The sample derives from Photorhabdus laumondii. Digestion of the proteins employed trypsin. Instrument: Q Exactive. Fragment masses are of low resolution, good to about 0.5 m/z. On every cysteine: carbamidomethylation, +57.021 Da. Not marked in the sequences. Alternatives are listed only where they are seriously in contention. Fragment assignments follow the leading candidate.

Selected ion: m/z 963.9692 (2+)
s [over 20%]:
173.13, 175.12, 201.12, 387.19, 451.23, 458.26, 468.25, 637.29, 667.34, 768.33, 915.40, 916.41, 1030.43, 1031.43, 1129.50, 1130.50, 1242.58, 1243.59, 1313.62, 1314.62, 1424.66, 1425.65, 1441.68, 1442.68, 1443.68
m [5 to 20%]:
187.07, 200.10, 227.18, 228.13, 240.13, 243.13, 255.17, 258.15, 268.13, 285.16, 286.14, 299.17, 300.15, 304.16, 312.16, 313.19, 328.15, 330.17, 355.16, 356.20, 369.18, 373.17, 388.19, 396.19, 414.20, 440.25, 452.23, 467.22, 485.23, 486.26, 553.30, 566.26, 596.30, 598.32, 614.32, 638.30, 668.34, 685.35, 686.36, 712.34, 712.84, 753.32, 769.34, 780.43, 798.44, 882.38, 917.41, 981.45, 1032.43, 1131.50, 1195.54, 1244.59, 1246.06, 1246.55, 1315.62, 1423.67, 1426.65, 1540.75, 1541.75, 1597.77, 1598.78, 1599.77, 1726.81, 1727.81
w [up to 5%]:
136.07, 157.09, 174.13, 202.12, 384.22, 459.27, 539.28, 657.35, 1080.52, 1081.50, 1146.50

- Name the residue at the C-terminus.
  Arginine (R).

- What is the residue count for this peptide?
  The peptide is 16 residues long.

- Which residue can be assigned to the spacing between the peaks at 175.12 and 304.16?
  Measured gap 129.04 versus residue mass 129.04: a match to glutamate (E).

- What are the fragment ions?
  * 175.12 = y1
* 304.16 = y2
* 451.23 = y3
* 598.32 = y4
* 1031.43 = y8
* 1242.58 = y10
* 1313.62 = y11
* 614.32 = b5
* 685.35 = b6
* 157.09 = y1-H2O
* 286.14 = y2-H2O
* 780.43 = y6-NH3
* 596.30 = b5-H2O
* 667.34 = b6-H2O
* 243.13 = a2
* 136.07 = Imm-Y
* 452.23 = y3 13C
* 686.36 = b6 13C
* 1032.43 = y8 13C
* 1243.59 = y10 13C
* 1314.62 = y11 13C

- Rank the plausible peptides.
  RNFVPAPNYAQAFM[Oxidation]ER (98%)

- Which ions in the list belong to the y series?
  y1, y2, y3, y4, y8, y10 and y11.

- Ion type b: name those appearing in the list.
  b5 and b6.

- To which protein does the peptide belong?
  RNA helicase (hrpA, A0A6L9JGR8), residues 863 to 878.

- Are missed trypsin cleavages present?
  Uncut after R1; total 1.